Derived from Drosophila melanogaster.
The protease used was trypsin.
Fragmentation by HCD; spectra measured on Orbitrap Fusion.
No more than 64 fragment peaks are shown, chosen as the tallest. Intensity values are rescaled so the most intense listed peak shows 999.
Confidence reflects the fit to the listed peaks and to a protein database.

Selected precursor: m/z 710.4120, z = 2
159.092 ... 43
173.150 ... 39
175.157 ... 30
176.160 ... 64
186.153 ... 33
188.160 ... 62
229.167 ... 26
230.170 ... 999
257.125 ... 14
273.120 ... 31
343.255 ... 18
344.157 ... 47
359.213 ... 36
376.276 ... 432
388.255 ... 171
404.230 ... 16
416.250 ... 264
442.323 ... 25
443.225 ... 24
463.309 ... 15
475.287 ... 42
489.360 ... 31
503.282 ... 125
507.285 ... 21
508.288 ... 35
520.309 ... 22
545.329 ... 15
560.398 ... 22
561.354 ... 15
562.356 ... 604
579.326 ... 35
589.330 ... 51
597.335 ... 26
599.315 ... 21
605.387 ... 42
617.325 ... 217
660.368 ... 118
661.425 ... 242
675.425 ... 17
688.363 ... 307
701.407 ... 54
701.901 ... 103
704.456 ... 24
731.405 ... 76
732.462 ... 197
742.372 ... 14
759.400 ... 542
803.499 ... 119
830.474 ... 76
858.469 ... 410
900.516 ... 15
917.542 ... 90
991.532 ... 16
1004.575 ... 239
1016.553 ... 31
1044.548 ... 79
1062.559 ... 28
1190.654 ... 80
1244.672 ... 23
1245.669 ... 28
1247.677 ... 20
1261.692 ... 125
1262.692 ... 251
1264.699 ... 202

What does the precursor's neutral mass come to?
1418.809 Da, the result of (m/z minus 1.00728) times 2.

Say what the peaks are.
y1 +K[TMT6plex] at 376.276, y2 +W at 562.356, y3 +V at 661.425, y4 +A at 732.462, y5 +A at 803.499, y6 +N at 917.542, y7 +S at 1004.575, b1 +[TMT6plex]-W at 416.250, b2 +S at 503.282, b3 +N at 617.325, b4 +A at 688.363, b5 +A at 759.400, b6 +V at 858.469, b7 +W at 1044.548, y2-NH3 at 545.329, y6-NH3 at 900.516, b3-H2O at 599.315, b5-NH3 at 742.372, a1 at 388.255, a2 at 475.287, a3 at 589.330, a4 at 660.368, a5 at 731.405, a6 at 830.474, a7 at 1016.553, prec-H2O²⁺ at 701.407, prec-NH3²⁺ at 701.901, int(NAA) at 257.125, int(SNA) at 273.120, int(SNAA) at 344.157, imm. W at 159.092, whole tag at 230.170

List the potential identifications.
[TMT6plex]-WSNAAVWK[TMT6plex]
Probability correct: 99%

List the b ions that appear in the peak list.
b1, b2, b3, b4, b5, b6 and b7.

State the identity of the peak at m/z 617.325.
m/z 617.325: b3, the first 3 residues (WSN), charge 1+.

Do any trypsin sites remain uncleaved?
It has none.

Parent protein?
RH45818p (SPARC, Q8SY75), residues 219 to 226.